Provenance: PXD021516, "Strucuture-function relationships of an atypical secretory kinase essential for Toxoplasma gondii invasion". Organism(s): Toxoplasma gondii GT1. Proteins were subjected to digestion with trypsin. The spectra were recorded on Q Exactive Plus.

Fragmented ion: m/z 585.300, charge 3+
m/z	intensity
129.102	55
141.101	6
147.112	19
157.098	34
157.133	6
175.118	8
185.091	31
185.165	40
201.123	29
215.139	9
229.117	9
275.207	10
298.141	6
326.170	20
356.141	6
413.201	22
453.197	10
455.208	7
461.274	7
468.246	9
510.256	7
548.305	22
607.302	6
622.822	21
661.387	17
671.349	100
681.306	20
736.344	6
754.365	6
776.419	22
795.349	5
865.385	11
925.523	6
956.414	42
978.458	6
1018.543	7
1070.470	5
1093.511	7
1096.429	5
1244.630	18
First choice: SPLDPPEELDLSGEKK
Certainty: confident
Theoretical neutral mass: 1752.8782 Da | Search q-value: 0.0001 | Organism: Toxoplasma gondii
Explained peaks:
129.102	y1-H2O
147.112	y1
157.098	a2
185.091	b2
201.123	internal-LS
229.117	internal-LD
275.207	y2
326.170	internal-PLD
413.201	b4
453.197	internal-PPEE
461.274	y4
510.256	b5
548.305	y5
607.302	b6
622.822	y11++
661.387	y6
671.349	y12++
681.306	internal-PPEELD
736.344	b7
776.419	y7
865.385	b8
1018.543	y9
1093.511	b10
1244.630	y11